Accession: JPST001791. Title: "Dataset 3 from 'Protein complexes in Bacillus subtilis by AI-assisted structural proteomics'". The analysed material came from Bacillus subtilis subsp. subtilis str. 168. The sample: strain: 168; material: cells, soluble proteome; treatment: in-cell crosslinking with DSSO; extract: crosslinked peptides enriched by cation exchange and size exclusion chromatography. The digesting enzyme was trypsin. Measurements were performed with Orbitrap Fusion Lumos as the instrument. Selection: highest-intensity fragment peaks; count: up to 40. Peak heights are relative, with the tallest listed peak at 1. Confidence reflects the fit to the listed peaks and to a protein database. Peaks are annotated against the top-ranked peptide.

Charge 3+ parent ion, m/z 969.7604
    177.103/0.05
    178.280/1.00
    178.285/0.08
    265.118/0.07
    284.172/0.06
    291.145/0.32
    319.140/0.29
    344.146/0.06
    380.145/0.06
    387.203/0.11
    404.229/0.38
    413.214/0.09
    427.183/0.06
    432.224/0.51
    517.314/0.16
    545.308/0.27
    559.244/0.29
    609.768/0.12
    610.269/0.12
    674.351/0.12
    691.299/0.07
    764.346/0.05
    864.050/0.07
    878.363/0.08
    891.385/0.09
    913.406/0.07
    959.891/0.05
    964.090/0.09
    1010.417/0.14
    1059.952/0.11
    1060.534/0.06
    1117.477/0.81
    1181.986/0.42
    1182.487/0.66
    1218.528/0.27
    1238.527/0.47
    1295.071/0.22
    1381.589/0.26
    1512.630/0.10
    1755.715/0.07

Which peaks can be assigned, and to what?
284.172: y2, 413.214: y3, 891.385: y7, 1117.477: y9, 559.244: y9 2+, 1218.528: y10, 609.768: y10 2+, 1381.589: y11, 691.299: y11 2+, 1512.630: y12, 1755.715: y14, 878.363: y14 2+, 959.891: y15 2+, 1010.417: y16 2+, 1059.952: y17 2+, 1181.986: y19 2+, 1238.527: y20 2+, 1295.071: y21 2+, 319.140: b4, 432.224: b5, 545.308: b6, 674.351: b7, 291.145: a4, 404.229: a5, 517.314: a6, 964.090: precursor-NH3 3+, 265.118: int. TY, 344.146: int. EDV, 380.145: int. TYD, 610.269: y10 2+ isotope, 1182.487: y19 2+ isotope

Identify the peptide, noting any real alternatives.
  GGGFLIEDVTYDQMYTPEDFTDEHK	0.99